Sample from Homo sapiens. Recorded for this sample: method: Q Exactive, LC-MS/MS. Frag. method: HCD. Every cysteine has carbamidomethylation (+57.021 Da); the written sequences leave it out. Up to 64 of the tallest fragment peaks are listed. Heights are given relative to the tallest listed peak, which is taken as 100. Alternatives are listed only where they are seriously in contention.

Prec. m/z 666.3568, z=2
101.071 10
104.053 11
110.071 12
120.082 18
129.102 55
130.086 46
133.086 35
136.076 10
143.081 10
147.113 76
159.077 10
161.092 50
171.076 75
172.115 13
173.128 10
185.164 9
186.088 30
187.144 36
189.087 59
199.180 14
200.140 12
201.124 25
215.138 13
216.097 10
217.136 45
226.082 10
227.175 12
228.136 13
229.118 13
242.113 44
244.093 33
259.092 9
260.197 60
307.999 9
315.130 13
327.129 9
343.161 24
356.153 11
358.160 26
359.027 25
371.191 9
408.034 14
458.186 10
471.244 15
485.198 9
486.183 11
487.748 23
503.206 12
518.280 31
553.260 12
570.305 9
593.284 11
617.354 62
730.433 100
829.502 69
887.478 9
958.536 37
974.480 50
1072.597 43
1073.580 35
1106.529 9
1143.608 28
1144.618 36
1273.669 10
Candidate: TSANEVIVEEIK
Assignment confidence: 0.99
Mods: none | Molecular formula: C57H98N14O22 | Precursor mass error: +0.8 ppm | Organism: Homo sapiens | Order not fixed by the main ion series: T1-S2
Fragment assignments: 147.113 is y1 +K; 260.197 is y2 +I; 518.280 is y4 +EE; 617.354 is y5 +V; 730.433 is y6 +I; 829.502 is y7 +V; 958.536 is y8 +E; 1072.597 is y9 +N; 1143.608 is y10 +A; 189.087 is b2 +TS; 503.206 is b5 +ANE; 129.102 is y1-H2O; 130.086 is y1-NH3; 171.076 is b2-H2O; 242.113 is b3-H2O; 356.153 is b4-H2O; 485.198 is b5-H2O; 486.183 is b5-NH3; 161.092 is a2; 159.077 is internal SA; 186.088 is internal AN; 201.124 is internal EV-CO; 216.097 is internal NE-CO; 226.082 is internal NE-H2O; 229.118 is internal EV; 244.093 is internal NE; 259.092 is internal EE; 315.130 is internal ANE; 343.161 is internal NEV; 358.160 is internal VEE; 471.244 is internal IVEE; 1144.618 is y10 iso1